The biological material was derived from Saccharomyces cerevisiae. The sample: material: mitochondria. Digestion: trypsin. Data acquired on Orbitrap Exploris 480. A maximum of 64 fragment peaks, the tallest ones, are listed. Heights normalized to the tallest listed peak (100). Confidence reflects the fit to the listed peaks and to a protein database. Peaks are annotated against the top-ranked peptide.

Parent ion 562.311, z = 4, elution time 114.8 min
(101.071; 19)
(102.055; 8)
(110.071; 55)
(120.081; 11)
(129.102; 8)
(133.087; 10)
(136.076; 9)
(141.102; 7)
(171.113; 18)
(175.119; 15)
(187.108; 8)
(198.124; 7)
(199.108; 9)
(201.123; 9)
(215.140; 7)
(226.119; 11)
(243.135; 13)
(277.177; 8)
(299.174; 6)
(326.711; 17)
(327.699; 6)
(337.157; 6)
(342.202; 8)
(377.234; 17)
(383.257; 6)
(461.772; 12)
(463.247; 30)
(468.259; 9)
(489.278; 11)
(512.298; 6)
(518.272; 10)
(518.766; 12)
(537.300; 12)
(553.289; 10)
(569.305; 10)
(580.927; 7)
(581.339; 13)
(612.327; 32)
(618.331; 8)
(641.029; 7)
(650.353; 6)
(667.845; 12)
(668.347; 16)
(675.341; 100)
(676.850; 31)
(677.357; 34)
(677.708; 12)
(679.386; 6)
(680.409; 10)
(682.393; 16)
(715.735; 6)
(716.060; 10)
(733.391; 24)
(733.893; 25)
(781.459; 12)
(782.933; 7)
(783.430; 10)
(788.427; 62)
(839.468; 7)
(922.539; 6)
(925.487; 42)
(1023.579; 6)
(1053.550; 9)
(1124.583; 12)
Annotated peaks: 175.119 -> y1, 489.278 -> y4, 675.341 -> y6, 788.427 -> y7, 925.487 -> y8, 463.247 -> y8(2+), 1053.550 -> y9, 1124.583 -> y10, 612.327 -> y11(2+), 676.850 -> y12(2+), 733.391 -> y13(2+), 782.933 -> y14(2+), 839.468 -> y15(2+), 715.735 -> y19(3+), 199.108 -> b2, 569.305 -> b5, 682.393 -> b6, 781.459 -> b7, 1023.579 -> b9, 512.298 -> b9(2+), 518.272 -> y9-H2O(2+), 518.766 -> y9-NH3(2+), 667.845 -> y12-H2O(2+), 171.113 -> a2, 299.174 -> a3, 198.124 -> PQ-CO internal, 201.123 -> TV internal, 215.140 -> LE-CO internal, 226.119 -> PQ internal, 243.135 -> LE internal, 342.202 -> VLE internal, 468.259 -> PQGK(cam) internal, 581.339 -> PQGK(cam)L internal, 680.409 -> PQGK(cam)LV internal, 101.071 -> immonium Q, 102.055 -> immonium E, 110.071 -> immonium H, 668.347 -> y12-H2O(2+) 13C, 677.357 -> y12(2+) 13C, 733.893 -> y13(2+) 13C, 783.430 -> y14(2+) 13C
Top candidate: TPQGK(cam)LVLEVAQHLGENTVR - likely, 70%